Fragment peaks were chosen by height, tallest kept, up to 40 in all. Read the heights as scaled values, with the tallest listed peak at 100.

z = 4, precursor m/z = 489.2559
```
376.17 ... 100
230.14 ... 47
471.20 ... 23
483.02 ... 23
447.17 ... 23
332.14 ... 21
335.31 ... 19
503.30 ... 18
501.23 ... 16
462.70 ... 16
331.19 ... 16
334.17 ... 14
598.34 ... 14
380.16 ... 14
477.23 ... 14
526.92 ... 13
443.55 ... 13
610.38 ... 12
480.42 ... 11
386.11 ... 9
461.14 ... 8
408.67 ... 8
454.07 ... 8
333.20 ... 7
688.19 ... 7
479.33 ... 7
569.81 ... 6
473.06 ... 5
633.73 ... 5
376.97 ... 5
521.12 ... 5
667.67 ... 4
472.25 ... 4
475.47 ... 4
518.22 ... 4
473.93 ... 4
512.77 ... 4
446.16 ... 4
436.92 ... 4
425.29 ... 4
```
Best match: [TMT6plex]-NWSAAGNAFC[Carbamidomethyl]QAAK[TMT6plex] (confident, 99%)
Molecular formula: C80[13C]8H134N22[15N]2O24S
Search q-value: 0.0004
Source protein: Beta-soluble NSF attachment protein (Napb, P28663)
Measured neutral mass: 1952.994 Da
Stretches of unproven order: N1-A4, F9-Q11
Labelled peaks: {"y1": 376.17, "y2": 447.17, "b8++ or y3-NH3": 501.23, "y9++": 598.34, "y6++": 477.23, "b4": 688.19, "y8++": 569.81, "y10++": 633.73, "y1 13C": 376.97, "y3": 518.22, "y7++": 512.77}

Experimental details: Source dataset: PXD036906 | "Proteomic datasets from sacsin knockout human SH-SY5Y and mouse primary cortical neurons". The biological source of the sample is Mus musculus. enzyme=trypsin. Fragmentation was done with CID. Fragment tolerance: 0.5 m/z.